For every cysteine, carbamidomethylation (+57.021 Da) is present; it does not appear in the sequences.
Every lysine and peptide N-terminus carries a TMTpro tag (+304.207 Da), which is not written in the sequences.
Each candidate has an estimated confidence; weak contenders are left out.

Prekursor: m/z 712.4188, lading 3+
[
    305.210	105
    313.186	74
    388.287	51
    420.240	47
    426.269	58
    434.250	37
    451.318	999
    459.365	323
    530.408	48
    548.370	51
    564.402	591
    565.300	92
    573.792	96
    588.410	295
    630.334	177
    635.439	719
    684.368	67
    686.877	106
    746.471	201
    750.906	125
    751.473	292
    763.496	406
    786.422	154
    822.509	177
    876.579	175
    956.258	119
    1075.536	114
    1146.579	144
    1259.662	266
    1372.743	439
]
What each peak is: 451.318 (y1); 564.402 (y2); 635.439 (y3); 763.496 (y4); 876.579 (y5); 1075.536 (b6); 1146.579 (b7); 573.792 (b7^2); 1259.662 (b8); 630.334 (b8^2); 1372.743 (b9); 686.877 (b9^2); 750.906 (b10^2); 786.422 (b11^2); 746.471 (y4-NH3); 313.186 (internal-LQA); 426.269 (internal-ALLQ)
Possible identities:
1) ERNQNEALLQAIK: near certain, 99%
Error: -0.5 ppm | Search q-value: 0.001 | Organism: Homo sapiens | Measured neutral mass: 2134.235 Da | Order not shown by the fragments: E1-E6

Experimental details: Source species: Homo sapiens. Urea lysis, reduction/alkylation, Lys-C digestion, TMTpro 16-plex labelling, pooling, high-pH reversed-phase fractionation into 24 concatenated fractions; nanoLC C18 120-min gradient, Q Exactive HF-X, top-20 DDA. Sample conditions: run type: fraction series; extract: whole proteome (no phospho-enrichment); tmt channels: vehicle (DMSO) or ALK inhibitor (AL1), monoculture or coculture with fibroblasts, 4 replicates each; fraction: 14.